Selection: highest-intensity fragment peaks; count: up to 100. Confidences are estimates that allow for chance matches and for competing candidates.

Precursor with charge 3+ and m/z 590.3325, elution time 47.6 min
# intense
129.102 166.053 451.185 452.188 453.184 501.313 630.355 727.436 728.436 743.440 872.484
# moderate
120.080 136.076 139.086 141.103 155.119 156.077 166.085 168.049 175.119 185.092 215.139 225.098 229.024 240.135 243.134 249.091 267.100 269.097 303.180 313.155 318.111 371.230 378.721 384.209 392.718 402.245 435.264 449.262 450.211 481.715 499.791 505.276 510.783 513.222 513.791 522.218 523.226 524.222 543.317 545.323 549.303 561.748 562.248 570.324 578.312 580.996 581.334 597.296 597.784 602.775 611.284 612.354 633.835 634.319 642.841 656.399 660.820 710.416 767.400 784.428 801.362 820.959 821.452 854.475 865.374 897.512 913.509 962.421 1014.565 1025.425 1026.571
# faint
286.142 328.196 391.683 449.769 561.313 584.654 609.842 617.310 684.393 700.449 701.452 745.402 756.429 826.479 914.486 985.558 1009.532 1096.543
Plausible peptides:
  KIRQEEIEIEVVQR | near certain
Molecular formula: C76H133N23O25 | Intensity explained: 32% | Protein: Flotillin-2 (FLOT2, Q14254) | Position in protein: 251-264 | Precursor neutral mass: 1767.976 Da | Order not fixed by the main ion series: I2-E5
Labelled peaks:
* 175.119 = y1
* 303.180 = y2
* 328.196 = b5²⁺
* 384.209 = b6-NH3²⁺
* 392.718 = b6²⁺
* 402.245 = y3
* 449.262 = b7²⁺
* 501.313 = y4
* 505.276 = b8-NH3²⁺
* 513.791 = b8²⁺
* 549.303 = y9-NH3²⁺
* 561.313 = b9-H2O²⁺
* 570.324 = b9²⁺
* 584.654 = precursor-NH3³⁺
* 612.354 = y5-H2O
* 630.355 = y5
* 743.440 = y6
* 767.400 = b6-NH3
* 784.428 = b6
* 820.959 = y13²⁺
* 854.475 = y7-H2O
* 872.484 = y7
* 897.512 = b7
* 985.558 = y8
* 1009.532 = b8-NH3
* 1026.571 = b8
Likely also present: KEITALAPSTM(+15.99) [z=2] - y1 166.053, y2 267.100, b3 371.230, y4 451.185, y5 522.218, b5 543.317, b6 656.399, b7 727.436

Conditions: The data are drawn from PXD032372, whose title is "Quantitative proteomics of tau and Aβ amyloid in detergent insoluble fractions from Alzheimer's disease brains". The sample originates from Homo sapiens. The sample: material: frontal cortex; clinical group: Alzheimer's disease. The peptides result from digestion with Lys-N. Acquisition details: instrument Orbitrap Eclipse, fragmentation HCD.